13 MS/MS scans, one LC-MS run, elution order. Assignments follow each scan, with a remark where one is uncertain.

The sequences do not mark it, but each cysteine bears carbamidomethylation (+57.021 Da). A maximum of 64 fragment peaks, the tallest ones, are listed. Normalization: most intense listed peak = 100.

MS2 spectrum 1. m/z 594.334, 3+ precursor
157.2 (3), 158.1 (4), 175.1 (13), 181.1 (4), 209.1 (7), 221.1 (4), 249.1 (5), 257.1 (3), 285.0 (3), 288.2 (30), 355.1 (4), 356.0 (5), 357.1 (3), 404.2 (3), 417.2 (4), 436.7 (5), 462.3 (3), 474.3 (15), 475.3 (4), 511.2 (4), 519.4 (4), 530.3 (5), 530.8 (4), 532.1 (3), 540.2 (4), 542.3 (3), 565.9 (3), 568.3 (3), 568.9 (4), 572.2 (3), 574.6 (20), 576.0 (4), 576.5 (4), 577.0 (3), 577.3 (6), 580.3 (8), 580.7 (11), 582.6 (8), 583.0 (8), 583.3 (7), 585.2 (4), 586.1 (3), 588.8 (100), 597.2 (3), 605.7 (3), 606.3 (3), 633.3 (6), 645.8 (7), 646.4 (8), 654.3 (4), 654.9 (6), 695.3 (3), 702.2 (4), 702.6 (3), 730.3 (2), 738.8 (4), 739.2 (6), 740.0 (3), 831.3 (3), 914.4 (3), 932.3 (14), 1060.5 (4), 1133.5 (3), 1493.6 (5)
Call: RVQTARPNRIN[+0.9840]GEIR (98%)
Backbone bonds with an ion: 6 of 14 | Source protein: Translation initiation factor IF-3 (infC, P0A709)
Assigned peaks: [(175.1, "y1"), (288.2, "y2"), (417.2, "y3"), (474.3, "y4"), (702.2, "y6"), (462.3, "b8^2"), (540.2, "b9^2"), (654.3, "b11^2"), (1493.6, "b13"), (157.2, "y1-18"), (158.1, "y1-17"), (572.2, "y5-17"), (475.3, "y4 13C")]

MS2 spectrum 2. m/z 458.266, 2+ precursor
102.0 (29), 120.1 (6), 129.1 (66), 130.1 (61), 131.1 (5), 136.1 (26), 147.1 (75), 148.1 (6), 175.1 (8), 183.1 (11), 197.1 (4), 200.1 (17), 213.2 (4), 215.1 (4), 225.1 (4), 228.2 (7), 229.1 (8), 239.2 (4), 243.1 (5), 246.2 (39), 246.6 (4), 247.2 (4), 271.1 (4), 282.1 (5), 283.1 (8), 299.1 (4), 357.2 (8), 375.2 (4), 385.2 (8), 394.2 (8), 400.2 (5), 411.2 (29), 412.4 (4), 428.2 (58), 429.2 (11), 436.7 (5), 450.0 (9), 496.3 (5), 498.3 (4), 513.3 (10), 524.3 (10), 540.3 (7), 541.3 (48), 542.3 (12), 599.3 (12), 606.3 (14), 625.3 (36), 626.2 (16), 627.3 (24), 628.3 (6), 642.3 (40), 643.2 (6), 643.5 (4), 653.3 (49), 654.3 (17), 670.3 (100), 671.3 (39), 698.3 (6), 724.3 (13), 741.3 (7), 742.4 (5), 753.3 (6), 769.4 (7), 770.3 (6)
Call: [+43.0058]-RVEIEVK (90%)
Backbone bonds with an ion: 6 of 6 | Source protein: Outer membrane protein A (ompA, P0A911)
Assigned peaks: [(147.1, "y1"), (246.2, "y2"), (375.2, "y3"), (200.1, "b1"), (299.1, "b2"), (428.2, "b3"), (541.3, "b4"), (670.3, "b5"), (769.4, "b6"), (129.1, "y1-18"), (228.2, "y2-18"), (229.1, "y2-17"), (357.2, "y3-18"), (599.3, "y5-18"), (698.3, "y6-18"), (282.1, "b2-17"), (411.2, "b3-17"), (524.3, "b4-17"), (653.3, "b5-17"), (400.2, "a3"), (513.3, "a4"), (429.2, "b3 13C"), (542.3, "b4 13C"), (654.3, "b5-17 13C"), (671.3, "b5 13C")]

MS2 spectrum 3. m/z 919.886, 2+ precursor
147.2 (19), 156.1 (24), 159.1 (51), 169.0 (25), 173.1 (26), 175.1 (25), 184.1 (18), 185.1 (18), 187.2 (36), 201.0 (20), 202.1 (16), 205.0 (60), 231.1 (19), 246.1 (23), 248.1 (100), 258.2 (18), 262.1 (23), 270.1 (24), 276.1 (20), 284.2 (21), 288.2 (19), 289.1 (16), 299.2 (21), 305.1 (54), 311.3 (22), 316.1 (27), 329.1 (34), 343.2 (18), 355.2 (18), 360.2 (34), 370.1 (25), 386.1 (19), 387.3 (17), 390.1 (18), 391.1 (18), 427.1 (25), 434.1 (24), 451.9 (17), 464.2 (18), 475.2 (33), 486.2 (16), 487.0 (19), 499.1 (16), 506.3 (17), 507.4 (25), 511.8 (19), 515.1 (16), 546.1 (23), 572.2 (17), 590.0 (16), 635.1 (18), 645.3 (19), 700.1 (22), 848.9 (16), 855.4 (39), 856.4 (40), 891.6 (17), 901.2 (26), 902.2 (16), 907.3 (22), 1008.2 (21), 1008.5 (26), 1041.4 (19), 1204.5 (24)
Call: [+43.0058]-GM[+15.9949]GESNPVTGNTCDNVK (90%)
Backbone bonds with an ion: 9 of 16 | Source protein: Outer membrane protein A (ompA, P0A911)
Assigned peaks: [(147.2, "y1"), (246.1, "y2"), (360.2, "y3"), (475.2, "y4"), (907.3, "y8"), (1008.5, "y9"), (248.1, "b2"), (305.1, "b3"), (434.1, "b4"), (343.2, "y3-17"), (635.1, "b6 or y5"), (1204.5, "b12 or y11")]

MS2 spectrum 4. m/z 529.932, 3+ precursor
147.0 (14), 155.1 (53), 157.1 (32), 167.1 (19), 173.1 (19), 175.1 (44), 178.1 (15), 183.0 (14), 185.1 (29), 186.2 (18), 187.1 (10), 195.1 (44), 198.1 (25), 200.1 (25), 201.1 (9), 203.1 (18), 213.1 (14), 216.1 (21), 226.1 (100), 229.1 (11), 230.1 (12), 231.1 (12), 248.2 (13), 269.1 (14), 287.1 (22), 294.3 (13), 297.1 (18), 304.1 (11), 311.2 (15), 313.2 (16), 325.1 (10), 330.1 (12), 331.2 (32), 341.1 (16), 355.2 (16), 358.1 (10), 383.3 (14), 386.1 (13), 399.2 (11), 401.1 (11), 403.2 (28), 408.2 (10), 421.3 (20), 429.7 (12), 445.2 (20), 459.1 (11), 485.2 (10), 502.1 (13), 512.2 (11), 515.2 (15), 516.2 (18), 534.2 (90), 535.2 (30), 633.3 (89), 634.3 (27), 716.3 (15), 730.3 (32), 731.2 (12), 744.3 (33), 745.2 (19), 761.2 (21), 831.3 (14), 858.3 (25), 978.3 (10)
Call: SKNN[+0.9840]GIDPQVMVER (80%); alternatively SKN[+0.9840]NGIDPQVMVER (20%)
Source protein: Leucine--tRNA ligase (leuS, Q8XBN8)
Assigned peaks (top candidate): [(175.1, "y1"), (304.1, "y2"), (403.2, "y3"), (534.2, "y4"), (633.3, "y5"), (761.2, "y6"), (429.7, "y7^2"), (216.1, "b2"), (330.1, "b3"), (445.2, "b4"), (730.3, "b7"), (157.1, "y1-18"), (287.1, "y2-17"), (516.2, "y4-18"), (198.1, "b2-18"), (485.2, "b5-17"), (535.2, "y4 13C"), (634.3, "y5 13C"), (731.2, "b7 13C")]

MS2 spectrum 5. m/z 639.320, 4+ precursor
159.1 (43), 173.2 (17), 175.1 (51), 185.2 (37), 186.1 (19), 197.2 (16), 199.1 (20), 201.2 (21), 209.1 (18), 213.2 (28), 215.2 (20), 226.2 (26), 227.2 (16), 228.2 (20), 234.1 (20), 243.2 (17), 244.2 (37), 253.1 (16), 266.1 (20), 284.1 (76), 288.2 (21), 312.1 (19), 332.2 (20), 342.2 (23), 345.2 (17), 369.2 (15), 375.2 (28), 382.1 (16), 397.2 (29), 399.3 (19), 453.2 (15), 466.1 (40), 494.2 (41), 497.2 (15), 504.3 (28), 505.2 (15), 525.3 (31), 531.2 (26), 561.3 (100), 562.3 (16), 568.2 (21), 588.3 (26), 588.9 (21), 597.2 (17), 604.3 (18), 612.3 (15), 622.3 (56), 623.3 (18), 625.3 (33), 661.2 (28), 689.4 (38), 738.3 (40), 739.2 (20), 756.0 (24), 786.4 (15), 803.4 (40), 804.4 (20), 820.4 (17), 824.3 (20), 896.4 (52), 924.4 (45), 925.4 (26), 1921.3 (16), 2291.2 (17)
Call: NQRPELWHNYN[+0.9840]GQINKGESIR (75%); alternatively NQRPELWHN[+0.9840]YNGQINKGESIR (15%); alternatively NQRPELWHNYNGQIN[+0.9840]KGESIR (5%)
Source protein: Sulfate adenylyltransferase subunit 2 (cysD, Q8X7X4)
Assigned peaks (top candidate): [(175.1, "y1"), (288.2, "y2"), (375.2, "y3"), (504.3, "y4"), (253.1, "y4^2"), (561.3, "y5"), (689.4, "y6"), (345.2, "y6^2"), (803.4, "y7"), (243.2, "b2"), (399.3, "b3"), (625.3, "b5"), (738.3, "b6"), (924.4, "b7"), (531.2, "b8^2"), (588.3, "b9^2"), (756.0, "b12^2"), (786.4, "y7-17"), (382.1, "b3-17"), (215.2, "a2"), (597.2, "a5"), (896.4, "a7"), (661.2, "b10-17^2 or b10-18^2"), (159.1, "imm(W)"), (562.3, "y5 13C"), (739.2, "b6 13C"), (804.4, "y7 13C"), (925.4, "b7 13C")]

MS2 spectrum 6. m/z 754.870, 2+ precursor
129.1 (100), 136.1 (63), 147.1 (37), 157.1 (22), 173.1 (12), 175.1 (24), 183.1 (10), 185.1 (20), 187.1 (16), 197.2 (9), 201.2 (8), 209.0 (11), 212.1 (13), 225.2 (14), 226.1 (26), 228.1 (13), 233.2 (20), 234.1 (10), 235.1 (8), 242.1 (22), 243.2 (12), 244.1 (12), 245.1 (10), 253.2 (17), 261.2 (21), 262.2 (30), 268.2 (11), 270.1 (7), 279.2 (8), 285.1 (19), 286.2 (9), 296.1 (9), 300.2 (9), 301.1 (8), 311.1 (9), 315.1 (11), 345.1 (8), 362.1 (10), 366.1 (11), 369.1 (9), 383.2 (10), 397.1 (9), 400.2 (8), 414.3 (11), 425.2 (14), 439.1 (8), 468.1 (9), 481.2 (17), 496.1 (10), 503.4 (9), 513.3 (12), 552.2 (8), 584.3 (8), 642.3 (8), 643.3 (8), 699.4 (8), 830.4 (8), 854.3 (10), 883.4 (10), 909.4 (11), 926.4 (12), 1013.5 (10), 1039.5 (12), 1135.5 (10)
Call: [+43.0058]-ALGELRQDGTYDK (80%); alternatively none of these (20%)
Assigned peaks: [(147.1, "y1"), (262.2, "y2"), (425.2, "y3"), (228.1, "b2"), (285.1, "b3"), (414.3, "b4"), (926.4, "b8"), (129.1, "y1-18"), (909.4, "b8-17"), (136.1, "imm(Y)")]

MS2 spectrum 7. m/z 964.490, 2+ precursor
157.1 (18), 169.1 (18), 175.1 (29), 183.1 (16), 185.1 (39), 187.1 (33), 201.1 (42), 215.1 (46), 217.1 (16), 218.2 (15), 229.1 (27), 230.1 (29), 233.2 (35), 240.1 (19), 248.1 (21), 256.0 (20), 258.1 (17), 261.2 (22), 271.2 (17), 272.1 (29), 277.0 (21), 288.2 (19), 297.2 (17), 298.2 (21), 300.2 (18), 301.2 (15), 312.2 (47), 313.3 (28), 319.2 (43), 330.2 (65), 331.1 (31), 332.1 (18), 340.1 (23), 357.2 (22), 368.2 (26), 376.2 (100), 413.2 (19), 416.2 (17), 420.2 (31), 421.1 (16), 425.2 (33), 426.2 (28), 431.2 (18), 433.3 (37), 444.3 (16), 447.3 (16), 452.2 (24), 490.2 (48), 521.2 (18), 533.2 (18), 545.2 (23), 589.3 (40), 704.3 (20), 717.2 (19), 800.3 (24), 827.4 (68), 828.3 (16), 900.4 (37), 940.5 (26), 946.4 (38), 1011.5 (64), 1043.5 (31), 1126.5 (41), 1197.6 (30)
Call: GVDTTDAAAN[+0.9840]AIPAAQTLAR (65%); alternatively none of these (35%)
Assigned peaks: [(175.1, "y1"), (827.4, "y8"), (940.5, "y9"), (1011.5, "y10"), (1126.5, "y11"), (1197.6, "y12"), (157.1, "b2"), (272.1, "b3"), (589.3, "b6"), (828.3, "y8 13C")]

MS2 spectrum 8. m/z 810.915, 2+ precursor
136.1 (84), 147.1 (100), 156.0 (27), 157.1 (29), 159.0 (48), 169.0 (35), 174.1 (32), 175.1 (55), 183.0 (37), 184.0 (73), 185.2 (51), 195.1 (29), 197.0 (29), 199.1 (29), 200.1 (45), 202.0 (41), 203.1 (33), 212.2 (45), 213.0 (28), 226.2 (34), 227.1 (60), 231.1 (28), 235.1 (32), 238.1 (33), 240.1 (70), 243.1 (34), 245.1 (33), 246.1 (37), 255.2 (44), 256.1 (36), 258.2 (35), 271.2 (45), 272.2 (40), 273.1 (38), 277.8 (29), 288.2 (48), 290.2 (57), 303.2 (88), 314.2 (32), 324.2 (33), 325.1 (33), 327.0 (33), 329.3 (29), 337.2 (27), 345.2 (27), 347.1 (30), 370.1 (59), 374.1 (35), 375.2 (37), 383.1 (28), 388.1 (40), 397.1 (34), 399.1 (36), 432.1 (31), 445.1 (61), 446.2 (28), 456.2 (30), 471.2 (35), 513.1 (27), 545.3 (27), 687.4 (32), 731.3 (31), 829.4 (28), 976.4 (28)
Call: [+43.0058]-GTADEKFAALEAAGVK (90%)
Backbone bonds with an ion: 9 of 15 | Source protein: Succinate--CoA ligase [ADP-forming] subunit alpha (sucD, P0AGF1)
Assigned peaks: [(147.1, "y1"), (246.1, "y2"), (303.2, "y3"), (374.1, "y4"), (687.4, "y7"), (829.4, "y9"), (976.4, "y10"), (202.0, "b2"), (388.1, "b4"), (184.0, "b2-18"), (370.1, "b4-18"), (174.1, "a2"), (245.1, "a3")]

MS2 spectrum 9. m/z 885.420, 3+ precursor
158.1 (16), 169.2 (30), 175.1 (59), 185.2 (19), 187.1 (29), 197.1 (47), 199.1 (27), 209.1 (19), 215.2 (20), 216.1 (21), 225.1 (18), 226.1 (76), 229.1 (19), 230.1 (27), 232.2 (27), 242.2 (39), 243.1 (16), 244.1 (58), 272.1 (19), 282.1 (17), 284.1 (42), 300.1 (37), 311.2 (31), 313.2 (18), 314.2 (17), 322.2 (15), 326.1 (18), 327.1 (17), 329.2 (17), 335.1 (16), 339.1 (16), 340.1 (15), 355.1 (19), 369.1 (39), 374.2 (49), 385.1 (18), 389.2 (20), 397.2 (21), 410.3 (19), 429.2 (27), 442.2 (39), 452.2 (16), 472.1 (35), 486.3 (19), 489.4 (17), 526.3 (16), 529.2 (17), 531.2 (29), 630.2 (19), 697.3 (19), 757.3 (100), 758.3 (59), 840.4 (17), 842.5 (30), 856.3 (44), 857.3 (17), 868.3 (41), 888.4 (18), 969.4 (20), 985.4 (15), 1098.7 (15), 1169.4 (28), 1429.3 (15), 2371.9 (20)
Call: unknown

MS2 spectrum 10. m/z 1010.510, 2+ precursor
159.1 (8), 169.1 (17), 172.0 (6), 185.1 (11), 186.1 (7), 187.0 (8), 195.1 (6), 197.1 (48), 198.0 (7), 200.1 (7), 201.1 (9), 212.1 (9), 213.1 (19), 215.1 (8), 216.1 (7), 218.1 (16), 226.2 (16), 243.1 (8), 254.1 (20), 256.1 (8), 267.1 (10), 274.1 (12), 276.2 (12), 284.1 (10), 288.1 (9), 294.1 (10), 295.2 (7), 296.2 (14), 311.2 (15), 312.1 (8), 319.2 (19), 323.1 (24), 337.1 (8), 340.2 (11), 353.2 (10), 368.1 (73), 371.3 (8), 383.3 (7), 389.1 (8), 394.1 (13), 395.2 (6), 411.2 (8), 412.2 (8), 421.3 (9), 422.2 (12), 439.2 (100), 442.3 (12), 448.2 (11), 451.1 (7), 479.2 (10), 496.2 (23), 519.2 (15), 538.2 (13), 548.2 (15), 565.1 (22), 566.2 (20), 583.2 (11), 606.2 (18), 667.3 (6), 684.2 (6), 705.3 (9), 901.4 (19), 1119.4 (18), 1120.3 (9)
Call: VN[-17.0265]GNAGSFFKNPVVSAETAK (70%); alternatively none of these (30%)
Assigned peaks: [(218.1, "y2"), (319.2, "y3"), (448.2, "y4"), (519.2, "y5"), (606.2, "y6"), (705.3, "y7"), (901.4, "y9"), (197.1, "b2"), (254.1, "b3"), (368.1, "b4"), (439.2, "b5"), (496.2, "b6"), (583.2, "b7"), (1119.4, "b11"), (200.1, "y2-18"), (201.1, "y2-17"), (422.2, "b5-17"), (479.2, "b6-17"), (565.1, "b7-18"), (169.1, "a2"), (226.2, "a3"), (340.2, "a4"), (411.2, "a5"), (1120.3, "b11 13C")]

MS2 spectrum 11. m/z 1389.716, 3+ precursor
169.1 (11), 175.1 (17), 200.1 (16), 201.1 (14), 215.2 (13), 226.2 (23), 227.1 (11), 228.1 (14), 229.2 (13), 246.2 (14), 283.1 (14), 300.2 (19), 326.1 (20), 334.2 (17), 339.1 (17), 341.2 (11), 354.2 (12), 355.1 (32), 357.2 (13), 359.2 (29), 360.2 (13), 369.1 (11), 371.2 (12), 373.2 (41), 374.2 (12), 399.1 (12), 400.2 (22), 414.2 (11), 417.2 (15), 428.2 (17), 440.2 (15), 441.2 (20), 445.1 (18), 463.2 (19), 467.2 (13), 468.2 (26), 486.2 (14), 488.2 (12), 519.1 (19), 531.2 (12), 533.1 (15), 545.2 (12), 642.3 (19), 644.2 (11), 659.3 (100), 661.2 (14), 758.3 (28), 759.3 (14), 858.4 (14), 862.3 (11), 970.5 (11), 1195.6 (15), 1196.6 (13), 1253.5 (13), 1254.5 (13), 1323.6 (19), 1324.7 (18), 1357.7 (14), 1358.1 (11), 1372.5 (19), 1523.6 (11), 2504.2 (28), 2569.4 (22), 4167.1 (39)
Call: ELGYLVPQPERVTVETTGIDSEITSQAGPQ[+0.9840]LVVPAMNAR (75%); alternatively none of these (25%)
Assigned peaks: [(175.1, "y1"), (246.2, "y2"), (360.2, "y3"), (659.3, "y6"), (758.3, "y7"), (970.5, "y9"), (486.2, "y9^2"), (1196.6, "y11"), (1253.5, "y12"), (1324.7, "y13"), (300.2, "b3"), (463.2, "b4"), (1358.1, "b25^2"), (228.1, "y2-18"), (545.2, "y5-17"), (283.1, "b3-17"), (445.1, "b4-18"), (215.2, "a2"), (642.3, "y6-17 or b11^2"), (759.3, "y7 13C")]

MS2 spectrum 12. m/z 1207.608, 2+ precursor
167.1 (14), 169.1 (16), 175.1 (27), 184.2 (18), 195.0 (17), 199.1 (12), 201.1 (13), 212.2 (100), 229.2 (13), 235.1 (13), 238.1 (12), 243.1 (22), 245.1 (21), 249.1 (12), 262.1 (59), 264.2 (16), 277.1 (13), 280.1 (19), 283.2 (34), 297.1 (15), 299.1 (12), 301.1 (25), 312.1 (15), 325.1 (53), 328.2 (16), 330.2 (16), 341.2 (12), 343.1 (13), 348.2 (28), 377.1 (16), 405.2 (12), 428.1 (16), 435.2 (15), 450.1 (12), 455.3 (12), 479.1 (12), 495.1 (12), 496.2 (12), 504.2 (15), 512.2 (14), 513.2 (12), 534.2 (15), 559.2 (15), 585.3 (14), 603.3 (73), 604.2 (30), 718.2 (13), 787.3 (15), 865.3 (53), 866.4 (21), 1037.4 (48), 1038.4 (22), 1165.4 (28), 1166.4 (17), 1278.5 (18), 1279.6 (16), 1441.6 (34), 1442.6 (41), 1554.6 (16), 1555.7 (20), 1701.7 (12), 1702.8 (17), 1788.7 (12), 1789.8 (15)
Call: EGNPNLSFIYLKGDFDVIESR at M+1 (98%)
Backbone bonds with an ion: 15 of 20 | Source protein: Thermoresistant gluconokinase (gntK, P46859)
Assigned peaks: [(175.1, "y1"), (262.1, "y2"), (504.2, "y4"), (603.3, "y5"), (718.2, "y6"), (865.3, "y7"), (1037.4, "y9"), (1165.4, "y10"), (1278.5, "y11"), (1441.6, "y12"), (1554.6, "y13"), (1701.7, "y14"), (1788.7, "y15"), (301.1, "b3"), (512.2, "b5"), (585.3, "y5-18"), (169.1, "b2-18"), (283.2, "b3-18"), (495.1, "b5-17"), (604.2, "y5 13C"), (866.4, "y7 13C"), (1038.4, "y9 13C"), (1166.4, "y10 13C"), (1279.6, "y11 13C"), (1789.8, "y15 13C")]

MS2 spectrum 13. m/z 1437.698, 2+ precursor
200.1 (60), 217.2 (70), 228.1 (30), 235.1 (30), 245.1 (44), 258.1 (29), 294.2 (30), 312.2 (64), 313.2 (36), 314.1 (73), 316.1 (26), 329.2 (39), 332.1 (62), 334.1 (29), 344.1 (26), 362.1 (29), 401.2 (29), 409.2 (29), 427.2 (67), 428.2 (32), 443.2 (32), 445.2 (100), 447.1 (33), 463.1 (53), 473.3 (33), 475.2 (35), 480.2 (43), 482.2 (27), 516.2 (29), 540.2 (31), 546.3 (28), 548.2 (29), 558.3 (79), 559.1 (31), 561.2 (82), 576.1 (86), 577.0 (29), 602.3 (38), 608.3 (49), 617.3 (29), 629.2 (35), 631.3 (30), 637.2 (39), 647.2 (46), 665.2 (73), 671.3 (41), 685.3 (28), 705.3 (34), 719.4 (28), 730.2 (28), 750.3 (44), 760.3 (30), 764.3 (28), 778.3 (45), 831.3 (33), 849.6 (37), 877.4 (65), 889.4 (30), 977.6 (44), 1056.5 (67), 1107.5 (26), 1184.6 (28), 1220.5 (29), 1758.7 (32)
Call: LMDDTIAQVQTSGEAEKWFDKWFK at M+1 (85%); alternatively none of these (15%)
Backbone bonds with an ion: 10 of 23 | Source protein: Glutamate/aspartate import solute-binding protein (gltI, P37902)
Assigned peaks: [(294.2, "y2"), (480.2, "y3"), (608.3, "y4"), (1056.5, "y7"), (1184.6, "y8"), (1758.7, "y14"), (245.1, "b2"), (475.2, "b4"), (576.1, "b5"), (760.3, "b7"), (558.3, "b5-18"), (671.3, "b6-18"), (217.2, "a2"), (332.1, "a3"), (447.1, "a4"), (548.2, "a5"), (559.1, "b5-18 13C"), (577.0, "b5 13C")]

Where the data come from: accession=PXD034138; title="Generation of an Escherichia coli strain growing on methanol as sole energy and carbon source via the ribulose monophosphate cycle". Organism(s): Escherichia coli. The study compares the proteome of an ancestral methanol-dependent Escherichia coli strain (BW25113 ΔfrmA ΔtpiA expressing mdh, hps and phi) grown on methanol plus pyruvate with that of an evolved synthetic methylotroph grown on methanol alone. Five biological replicate cultures per strain were harvested at mid-exponential phase and analysed by label-free proteomics. Experimental condition: material: cells. The proteins were cleaved with trypsin. Analysis was carried out on Orbitrap Fusion Lumos. Fragments were measured at unit resolution, so match them within 0.5 m/z.